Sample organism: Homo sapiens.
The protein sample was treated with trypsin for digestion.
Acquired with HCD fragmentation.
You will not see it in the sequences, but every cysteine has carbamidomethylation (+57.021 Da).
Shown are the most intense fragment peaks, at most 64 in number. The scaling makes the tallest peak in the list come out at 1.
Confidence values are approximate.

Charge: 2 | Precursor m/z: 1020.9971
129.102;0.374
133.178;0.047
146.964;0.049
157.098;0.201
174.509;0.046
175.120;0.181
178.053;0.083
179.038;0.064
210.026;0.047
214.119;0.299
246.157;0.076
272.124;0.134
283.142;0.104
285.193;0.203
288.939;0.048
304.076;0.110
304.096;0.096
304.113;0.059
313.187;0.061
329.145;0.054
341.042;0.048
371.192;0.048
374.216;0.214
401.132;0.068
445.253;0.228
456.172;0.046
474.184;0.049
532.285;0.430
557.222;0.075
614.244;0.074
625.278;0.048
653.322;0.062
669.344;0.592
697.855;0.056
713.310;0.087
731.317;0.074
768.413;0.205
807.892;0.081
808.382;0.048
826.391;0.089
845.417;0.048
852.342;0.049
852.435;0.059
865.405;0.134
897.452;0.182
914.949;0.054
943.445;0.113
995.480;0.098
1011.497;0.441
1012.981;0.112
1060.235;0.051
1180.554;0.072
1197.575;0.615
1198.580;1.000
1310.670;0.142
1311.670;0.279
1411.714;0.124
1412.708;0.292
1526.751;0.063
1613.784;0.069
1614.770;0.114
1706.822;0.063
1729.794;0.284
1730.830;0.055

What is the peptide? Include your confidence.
{"GVGVDSDTIWNEVHSAGAAR": "firm"}

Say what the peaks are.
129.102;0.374 a2
133.178;0.047 unknown
146.964;0.049 unknown
157.098;0.201 b2
174.509;0.046 unknown
175.120;0.181 y1
178.053;0.083 unknown
179.038;0.064 unknown
210.026;0.047 unknown
214.119;0.299 b3
246.157;0.076 y2
272.124;0.134 int. GVD
283.142;0.104 unknown
285.193;0.203 a4
288.939;0.048 unknown
304.076;0.110 unknown
304.096;0.096 unknown
304.113;0.059 int. SDT
313.187;0.061 b4
329.145;0.054 unknown
341.042;0.048 unknown
371.192;0.048 int. VGVD
374.216;0.214 y4
401.132;0.068 unknown
445.253;0.228 y5
456.172;0.046 unknown
474.184;0.049 unknown
532.285;0.430 y6
557.222;0.075 unknown
614.244;0.074 unknown
625.278;0.048 unknown
653.322;0.062 unknown
669.344;0.592 y7
697.855;0.056 y13-NH3++
713.310;0.087 b8-H2O
731.317;0.074 b8
768.413;0.205 y8
807.892;0.081 unknown
808.382;0.048 unknown
826.391;0.089 b9-H2O
845.417;0.048 unknown
852.342;0.049 unknown
852.435;0.059 unknown
865.405;0.134 unknown
897.452;0.182 y9
914.949;0.054 unknown
943.445;0.113 unknown
995.480;0.098 unknown
1011.497;0.441 y10
1012.981;0.112 unknown
1060.235;0.051 unknown
1180.554;0.072 y11-NH3
1197.575;0.615 y11
1198.580;1.000 unknown
1310.670;0.142 y12
1311.670;0.279 unknown
1411.714;0.124 y13
1412.708;0.292 unknown
1526.751;0.063 y14
1613.784;0.069 y15
1614.770;0.114 unknown
1706.822;0.063 unknown
1729.794;0.284 unknown
1730.830;0.055 unknown

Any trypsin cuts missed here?
No missed cleavages.

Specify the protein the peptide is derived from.
Histone deacetylase 4 (HDAC4, P56524), residues 753 to 772.

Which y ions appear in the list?
y1, y2, y4, y5, y6, y7, y8, y9, y10, y11, y12, y13, y14 and y15.

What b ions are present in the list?
b2, b3, b4 and b8.